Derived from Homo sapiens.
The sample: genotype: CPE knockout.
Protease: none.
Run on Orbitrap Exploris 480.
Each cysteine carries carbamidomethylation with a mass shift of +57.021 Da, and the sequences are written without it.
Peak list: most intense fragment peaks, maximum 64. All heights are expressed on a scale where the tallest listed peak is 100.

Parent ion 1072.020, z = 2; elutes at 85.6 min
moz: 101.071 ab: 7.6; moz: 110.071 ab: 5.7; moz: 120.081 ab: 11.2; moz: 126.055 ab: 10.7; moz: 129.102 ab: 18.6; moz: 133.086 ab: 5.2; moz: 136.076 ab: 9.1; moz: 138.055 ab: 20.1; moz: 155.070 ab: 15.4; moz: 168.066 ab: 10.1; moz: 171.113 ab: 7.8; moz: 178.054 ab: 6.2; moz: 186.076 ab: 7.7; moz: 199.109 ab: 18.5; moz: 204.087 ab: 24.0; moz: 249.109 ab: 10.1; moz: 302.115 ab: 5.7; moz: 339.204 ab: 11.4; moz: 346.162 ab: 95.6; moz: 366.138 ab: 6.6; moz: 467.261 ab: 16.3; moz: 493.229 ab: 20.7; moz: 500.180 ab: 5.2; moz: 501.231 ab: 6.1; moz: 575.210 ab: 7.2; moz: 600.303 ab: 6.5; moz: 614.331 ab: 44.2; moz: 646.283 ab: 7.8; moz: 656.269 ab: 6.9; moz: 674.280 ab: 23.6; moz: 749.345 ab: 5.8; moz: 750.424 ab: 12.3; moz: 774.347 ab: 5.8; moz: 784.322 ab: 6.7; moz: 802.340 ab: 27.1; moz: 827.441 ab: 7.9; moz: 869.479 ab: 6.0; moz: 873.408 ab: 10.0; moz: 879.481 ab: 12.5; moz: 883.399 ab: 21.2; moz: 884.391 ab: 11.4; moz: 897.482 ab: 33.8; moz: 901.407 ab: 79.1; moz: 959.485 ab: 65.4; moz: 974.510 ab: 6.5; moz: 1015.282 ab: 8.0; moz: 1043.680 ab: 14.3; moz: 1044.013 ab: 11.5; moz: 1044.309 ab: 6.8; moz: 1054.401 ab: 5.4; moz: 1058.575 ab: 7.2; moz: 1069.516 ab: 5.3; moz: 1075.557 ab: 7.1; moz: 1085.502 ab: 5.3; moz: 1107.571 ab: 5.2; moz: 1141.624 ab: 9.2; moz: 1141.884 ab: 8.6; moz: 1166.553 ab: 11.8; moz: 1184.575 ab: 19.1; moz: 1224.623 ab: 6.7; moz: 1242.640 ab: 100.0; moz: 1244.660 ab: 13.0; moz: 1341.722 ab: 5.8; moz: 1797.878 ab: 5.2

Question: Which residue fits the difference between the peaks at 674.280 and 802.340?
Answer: Gap of 128.060 observed, consistent with residue mass 128.059 for glutamine (Q).

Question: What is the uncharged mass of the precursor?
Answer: (m/z − 1.00728) × 2 = 2142.025 Da.

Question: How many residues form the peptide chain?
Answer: A total of 19 residues.

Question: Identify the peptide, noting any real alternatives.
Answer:
1. DWSEGVQVPSVPIQQFPTE 0.99

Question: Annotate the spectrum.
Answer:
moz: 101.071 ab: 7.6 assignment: Imm-Q; moz: 110.071 ab: 5.7 assignment: ?; moz: 120.081 ab: 11.2 assignment: Imm-F; moz: 126.055 ab: 10.7 assignment: ?; moz: 129.102 ab: 18.6 assignment: ?; moz: 133.086 ab: 5.2 assignment: ?; moz: 136.076 ab: 9.1 assignment: ?; moz: 138.055 ab: 20.1 assignment: ?; moz: 155.070 ab: 15.4 assignment: ?; moz: 168.066 ab: 10.1 assignment: ?; moz: 171.113 ab: 7.8 assignment: int PT-CO; moz: 178.054 ab: 6.2 assignment: ?; moz: 186.076 ab: 7.7 assignment: ?; moz: 199.109 ab: 18.5 assignment: int PT; moz: 204.087 ab: 24.0 assignment: ?; moz: 249.109 ab: 10.1 assignment: y(2); moz: 302.115 ab: 5.7 assignment: b(2); moz: 339.204 ab: 11.4 assignment: int PIQ; moz: 346.162 ab: 95.6 assignment: y(3); moz: 366.138 ab: 6.6 assignment: ?; moz: 467.261 ab: 16.3 assignment: int PIQQ; moz: 493.229 ab: 20.7 assignment: y(4); moz: 500.180 ab: 5.2 assignment: b(4)-H2O; moz: 501.231 ab: 6.1 assignment: ?; moz: 575.210 ab: 7.2 assignment: b(5); moz: 600.303 ab: 6.5 assignment: ?; moz: 614.331 ab: 44.2 assignment: int PIQQF; moz: 646.283 ab: 7.8 assignment: a(6); moz: 656.269 ab: 6.9 assignment: b(6)-H2O; moz: 674.280 ab: 23.6 assignment: b(6); moz: 749.345 ab: 5.8 assignment: y(6); moz: 750.424 ab: 12.3 assignment: ?; moz: 774.347 ab: 5.8 assignment: a(7); moz: 784.322 ab: 6.7 assignment: b(7)-H2O; moz: 802.340 ab: 27.1 assignment: b(7); moz: 827.441 ab: 7.9 assignment: ?; moz: 869.479 ab: 6.0 assignment: ?; moz: 873.408 ab: 10.0 assignment: a(8); moz: 879.481 ab: 12.5 assignment: ?; moz: 883.399 ab: 21.2 assignment: b(8)-H2O; moz: 884.391 ab: 11.4 assignment: ?; moz: 897.482 ab: 33.8 assignment: ?; moz: 901.407 ab: 79.1 assignment: b(8); moz: 959.485 ab: 65.4 assignment: y(8); moz: 974.510 ab: 6.5 assignment: ?; moz: 1015.282 ab: 8.0 assignment: ?; moz: 1043.680 ab: 14.3 assignment: ?; moz: 1044.013 ab: 11.5 assignment: ?; moz: 1044.309 ab: 6.8 assignment: ?; moz: 1054.401 ab: 5.4 assignment: ?; moz: 1058.575 ab: 7.2 assignment: ?; moz: 1069.516 ab: 5.3 assignment: ?; moz: 1075.557 ab: 7.1 assignment: ?; moz: 1085.502 ab: 5.3 assignment: b(10); moz: 1107.571 ab: 5.2 assignment: ?; moz: 1141.624 ab: 9.2 assignment: ?; moz: 1141.884 ab: 8.6 assignment: ?; moz: 1166.553 ab: 11.8 assignment: b(11)-H2O; moz: 1184.575 ab: 19.1 assignment: ?; moz: 1224.623 ab: 6.7 assignment: y(11)-H2O; moz: 1242.640 ab: 100.0 assignment: y(11); moz: 1244.660 ab: 13.0 assignment: ?; moz: 1341.722 ab: 5.8 assignment: ?; moz: 1797.878 ab: 5.2 assignment: b(16)